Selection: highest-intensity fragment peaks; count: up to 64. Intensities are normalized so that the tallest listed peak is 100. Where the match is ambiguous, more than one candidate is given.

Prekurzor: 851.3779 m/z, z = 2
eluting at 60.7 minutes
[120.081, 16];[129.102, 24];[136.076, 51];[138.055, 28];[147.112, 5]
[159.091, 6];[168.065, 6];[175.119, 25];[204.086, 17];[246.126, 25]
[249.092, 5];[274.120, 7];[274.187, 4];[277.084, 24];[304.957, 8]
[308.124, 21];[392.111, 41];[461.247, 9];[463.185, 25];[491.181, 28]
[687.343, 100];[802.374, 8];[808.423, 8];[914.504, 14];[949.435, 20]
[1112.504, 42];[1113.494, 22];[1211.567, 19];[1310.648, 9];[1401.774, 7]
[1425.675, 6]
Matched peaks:
175.119 → y1 +R
461.247 → y5
687.343 → y7 +PE
802.374 → y8 +D
949.435 → y9 +F
1112.504 → y10 +Y
1211.567 → y11 +V
1310.648 → y12 +V
1425.675 → y13 +D
277.084 → b2 +M(ox)E
392.111 → b3 +D
491.181 → b4 +V
249.092 → a2
463.185 → a4
120.081 → imm. F
136.076 → imm. Y
Match: M(ox)EDVVYFDPEGTAGR (firm)
Modified residues: oxidation on M1
Matched intensity: 68%
Bonds covered: 9 of 14
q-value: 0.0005
From protein: Uncharacterized protein (DPMN_120487, A0A9D4GJW0)
Precursor neutral mass: 1700.741 Da
Residues the ladder does not order: M1-E2, P9-E10, G11-G14

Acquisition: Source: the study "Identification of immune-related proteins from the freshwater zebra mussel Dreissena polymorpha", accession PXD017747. Material from Dreissena polymorpha was analysed. Enzymatic digestion was performed using trypsin. Acquisition was done on Q Exactive HF.